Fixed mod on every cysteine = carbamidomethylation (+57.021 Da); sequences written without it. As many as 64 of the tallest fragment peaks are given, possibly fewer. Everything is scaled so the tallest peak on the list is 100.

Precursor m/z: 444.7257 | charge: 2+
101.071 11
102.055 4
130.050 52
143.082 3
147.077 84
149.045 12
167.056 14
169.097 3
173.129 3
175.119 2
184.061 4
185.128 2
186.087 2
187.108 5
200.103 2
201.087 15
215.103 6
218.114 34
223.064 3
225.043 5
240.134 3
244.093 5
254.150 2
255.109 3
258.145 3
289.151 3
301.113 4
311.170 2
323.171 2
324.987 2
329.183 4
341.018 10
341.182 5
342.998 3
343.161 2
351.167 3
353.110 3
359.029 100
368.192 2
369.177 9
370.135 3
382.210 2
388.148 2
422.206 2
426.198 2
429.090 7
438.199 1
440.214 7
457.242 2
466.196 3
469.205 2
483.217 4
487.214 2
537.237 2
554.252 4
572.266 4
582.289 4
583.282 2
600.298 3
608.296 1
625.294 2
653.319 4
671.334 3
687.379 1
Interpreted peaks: y1 (147.077), y1-NH3 (130.050), y2 (218.114), y2-NH3 (201.087), imm. Q (101.071), b2 (215.103), a2 (187.108), internal DQ (244.093), b6-H2O (582.289), internal DQG (301.113), b7-H2O (653.319), internal GSLA (329.183), internal GSL (258.145), internal GSL-H2O (240.134), b6 (600.298), y3 (289.151), internal AA (143.082), b7 (671.334), b5-H2O (469.205), y2-H2O (200.103), internal QG (186.087), internal DQGS (388.148), b3 (343.161), internal LA (185.128), b5 (487.214)
Candidates:
  VDQGSLAAQ | very high, 99%
Calculated monoisotopic mass: 887.4349 Da
Precursor mass error: +2.2 ppm
Bonds covered: 6 of 8
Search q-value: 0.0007
Protein match: Large ribosomal subunit protein uL1 (rplA, Q2SU16)
Residues: 224-232
Neutral mass: 887.437 Da
Residues the ladder does not order: V1-D2, G4-S5

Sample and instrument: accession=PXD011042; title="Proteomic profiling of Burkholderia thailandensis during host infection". Species in the dataset: Homo sapiens and Burkholderia thailandensis. Sample conditions: extract: total lysate (input); fraction: gel band 9. The digestion used trypsin. Mass spectrometer: Q Exactive.